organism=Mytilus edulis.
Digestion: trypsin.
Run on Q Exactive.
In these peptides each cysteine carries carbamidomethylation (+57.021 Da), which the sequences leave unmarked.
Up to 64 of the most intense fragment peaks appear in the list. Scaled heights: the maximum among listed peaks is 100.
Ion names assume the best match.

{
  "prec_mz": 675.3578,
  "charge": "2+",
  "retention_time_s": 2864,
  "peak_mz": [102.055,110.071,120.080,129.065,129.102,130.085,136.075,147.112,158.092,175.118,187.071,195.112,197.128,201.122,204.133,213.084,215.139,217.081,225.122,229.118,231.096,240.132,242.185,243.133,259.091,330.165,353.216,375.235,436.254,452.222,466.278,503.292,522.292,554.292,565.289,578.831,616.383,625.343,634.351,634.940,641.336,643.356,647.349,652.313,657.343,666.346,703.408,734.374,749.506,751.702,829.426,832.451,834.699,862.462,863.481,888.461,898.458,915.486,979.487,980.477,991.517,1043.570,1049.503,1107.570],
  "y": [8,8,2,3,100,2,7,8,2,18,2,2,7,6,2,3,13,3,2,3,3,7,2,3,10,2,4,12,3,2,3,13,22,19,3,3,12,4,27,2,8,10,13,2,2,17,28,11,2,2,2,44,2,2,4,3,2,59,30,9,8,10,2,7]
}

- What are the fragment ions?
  [(175.118, "y1 +R"), (375.235, "y3 +SI"), (503.292, "y4 +Q"), (616.383, "y5 +L"), (703.408, "y6 +S"), (832.451, "y7 +E"), (979.487, "y8 +M[Oxidation]"), (1107.570, "y9 +K"), (554.292, "y9++"), (243.133, "b2 +EL"), (158.092, "y1-NH3"), (915.486, "y8-CH4SO"), (522.292, "y9-CH4SO++"), (225.122, "b2-H2O"), (353.216, "b3-H2O"), (102.055, "a1"), (215.139, "a2"), (643.356, "precursor-CH4SO++"), (666.346, "precursor-H2O++"), (330.165, "internal-ESL")]

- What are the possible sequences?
  ELKM[Oxidation]ESLQSIR
Confidence in the match: near certain, 99%

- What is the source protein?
  Aldehyde dehydrogenase (MEDL_233, A0A8S3PSQ1), residues 466 to 476 (shared; other genes: 1).

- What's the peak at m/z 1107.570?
  Peak m/z 1107.570 -> y9: the last 9 residues (KMESLQSIR), charge 1+.